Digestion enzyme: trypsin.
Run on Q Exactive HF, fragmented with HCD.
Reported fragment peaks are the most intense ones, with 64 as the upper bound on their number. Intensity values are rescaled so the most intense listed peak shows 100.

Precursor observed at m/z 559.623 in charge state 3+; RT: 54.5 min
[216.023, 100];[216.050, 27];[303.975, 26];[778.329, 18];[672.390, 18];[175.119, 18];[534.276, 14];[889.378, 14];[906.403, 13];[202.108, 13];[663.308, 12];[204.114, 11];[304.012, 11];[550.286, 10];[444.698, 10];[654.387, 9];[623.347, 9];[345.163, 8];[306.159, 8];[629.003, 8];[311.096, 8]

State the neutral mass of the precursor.
1675.847 Da = 3 × (m/z − 1.00728).

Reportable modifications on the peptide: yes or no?
No modifications to list.

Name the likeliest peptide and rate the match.
KLTELSVQDEEVMR [high]

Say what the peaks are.
175.119 y1 | 306.159 y2 | 534.276 y4 | 663.308 y5 | 778.329 y6 | 906.403 y7 | 672.390 b6 | 889.378 y7-NH3 | 444.698 y7-H2O^2 | 654.387 b6-H2O

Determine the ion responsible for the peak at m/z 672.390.
m/z 672.390 is due to b6, that is, the first 6 residues (KLTELS), charge 1+.